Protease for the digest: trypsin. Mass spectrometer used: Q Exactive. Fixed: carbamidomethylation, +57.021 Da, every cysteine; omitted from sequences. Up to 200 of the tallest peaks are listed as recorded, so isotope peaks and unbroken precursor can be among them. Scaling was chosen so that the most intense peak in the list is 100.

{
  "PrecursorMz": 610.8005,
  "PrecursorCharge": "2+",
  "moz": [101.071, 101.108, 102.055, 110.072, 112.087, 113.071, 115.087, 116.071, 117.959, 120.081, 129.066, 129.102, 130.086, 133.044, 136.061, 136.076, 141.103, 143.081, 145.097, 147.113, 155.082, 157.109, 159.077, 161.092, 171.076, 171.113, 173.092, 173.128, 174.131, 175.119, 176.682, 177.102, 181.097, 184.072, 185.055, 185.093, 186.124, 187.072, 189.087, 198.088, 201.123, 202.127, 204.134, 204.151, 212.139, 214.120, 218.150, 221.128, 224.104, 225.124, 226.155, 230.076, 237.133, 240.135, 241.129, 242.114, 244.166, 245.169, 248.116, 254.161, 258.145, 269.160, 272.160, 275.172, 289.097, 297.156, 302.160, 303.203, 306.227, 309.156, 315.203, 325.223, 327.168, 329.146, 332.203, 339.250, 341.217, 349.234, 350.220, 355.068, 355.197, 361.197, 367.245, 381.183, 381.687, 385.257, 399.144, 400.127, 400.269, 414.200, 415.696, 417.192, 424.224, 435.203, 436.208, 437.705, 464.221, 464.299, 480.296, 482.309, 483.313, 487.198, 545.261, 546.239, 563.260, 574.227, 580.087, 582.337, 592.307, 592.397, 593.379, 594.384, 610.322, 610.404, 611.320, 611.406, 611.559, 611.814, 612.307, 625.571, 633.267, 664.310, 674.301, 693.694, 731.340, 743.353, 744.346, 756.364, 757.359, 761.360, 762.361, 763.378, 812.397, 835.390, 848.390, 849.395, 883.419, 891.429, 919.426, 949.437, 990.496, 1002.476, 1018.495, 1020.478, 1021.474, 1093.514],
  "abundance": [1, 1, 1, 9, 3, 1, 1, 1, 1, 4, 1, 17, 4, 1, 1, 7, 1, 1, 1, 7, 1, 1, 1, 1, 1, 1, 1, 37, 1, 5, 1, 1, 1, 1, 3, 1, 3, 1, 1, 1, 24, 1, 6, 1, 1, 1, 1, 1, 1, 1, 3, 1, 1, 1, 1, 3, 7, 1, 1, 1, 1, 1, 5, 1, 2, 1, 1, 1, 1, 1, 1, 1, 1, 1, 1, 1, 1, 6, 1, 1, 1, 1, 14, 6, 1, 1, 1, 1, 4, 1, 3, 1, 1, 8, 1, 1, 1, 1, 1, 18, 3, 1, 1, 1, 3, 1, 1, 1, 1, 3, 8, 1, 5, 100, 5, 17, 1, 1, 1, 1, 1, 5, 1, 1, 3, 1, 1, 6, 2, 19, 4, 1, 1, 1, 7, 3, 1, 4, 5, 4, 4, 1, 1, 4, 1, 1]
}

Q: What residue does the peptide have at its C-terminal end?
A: Lysine (K).

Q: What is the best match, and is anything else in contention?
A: SLATSPTQCQK
Reliability: almost certain, 99%

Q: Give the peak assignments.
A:
| m/z | ion |
|---|---|
| 173.128 | a2 |
| 201.123 | b2 |
| 761.360 | y6 |
| 129.102 | y1-H2O |
| 435.203 | y3 |
| 848.390 | y7 |
| 147.113 | y1 |
| 244.166 | a3 |
| 381.183 | y6^2+ |
| 272.160 | b3 |
| 664.310 | y5 |
| 1020.478 | y9 |
| 130.086 | y1-NH3 |
| 762.361 | y6 isotope |
| 949.437 | y8 |
| 849.395 | y7 isotope |
| 415.696 | y7-H2O^2+ |
| 563.260 | y4 |
| 289.097 | internal QC |
| 145.097 | internal AT-CO |
| 173.092 | internal AT |
| 258.145 | y2-NH3 |
| 174.131 | a2 isotope |
| 546.239 | y4-NH3 |
| 327.168 | internal PTQ |
| 101.071 | immonium Q |
| 309.156 | internal PTQ-H2O |
| 171.076 | internal TS-H2O |
| 155.082 | internal AT-H2O |
| 381.687 | y6^2+ isotope |
| 189.087 | internal TS |
| 743.353 | y6-H2O |
| 1002.476 | y9-H2O |
| 1021.474 | y9 isotope |
| 414.200 | internal SPTQ |
| 275.172 | y2 |
| 161.092 | internal TS-CO |
| 355.197 | b4-H2O |
| 185.093 | internal SP |
| 101.108 | immonium K |
| 436.208 | y3 isotope |
| 245.169 | a3 isotope |
| 417.192 | y3-H2O |
| 487.198 | internal PTQC |
| 133.044 | immonium C(cam) |
| 202.127 | b2 isotope |

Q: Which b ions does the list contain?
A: b2 and b3.